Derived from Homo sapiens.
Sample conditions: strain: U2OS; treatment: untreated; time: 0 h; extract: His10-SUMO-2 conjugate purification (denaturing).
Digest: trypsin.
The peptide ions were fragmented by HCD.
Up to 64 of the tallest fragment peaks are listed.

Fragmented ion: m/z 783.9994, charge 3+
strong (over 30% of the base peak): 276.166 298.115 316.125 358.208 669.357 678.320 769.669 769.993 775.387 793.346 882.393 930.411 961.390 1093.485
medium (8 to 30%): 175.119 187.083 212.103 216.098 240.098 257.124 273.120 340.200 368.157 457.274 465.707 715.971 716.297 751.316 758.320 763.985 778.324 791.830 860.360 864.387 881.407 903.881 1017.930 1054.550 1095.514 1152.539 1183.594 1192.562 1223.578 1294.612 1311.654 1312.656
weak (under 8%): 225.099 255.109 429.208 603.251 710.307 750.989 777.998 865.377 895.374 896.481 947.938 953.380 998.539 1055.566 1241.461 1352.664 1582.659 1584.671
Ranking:
  [+43.0058]-GSQIDSHSSNSNYHDSWETR - very high
Calculated mass: 2348.9642 Da
Mass error: +5.2 ppm
Matched intensity: 35%
Source protein: Zinc finger CCCH domain-containing protein 13 (ZC3H13, Q5T200)
Taxon: Homo sapiens
Ions assigned: [(793.346, "y6"), (678.320, "y5"), (930.411, "y7"), (276.166, "y2"), (961.390, "y16 2+"), (298.115, "b3-H2O"), (316.125, "b3"), (791.830, "y13 2+"), (778.324, "precursor-NH3 3+"), (1017.930, "y17 2+"), (903.881, "y15 2+"), (860.360, "y14 2+"), (465.707, "y7 2+"), (175.119, "y1"), (1582.659, "y13"), (429.208, "b4"), (777.998, "precursor-H2O 3+")]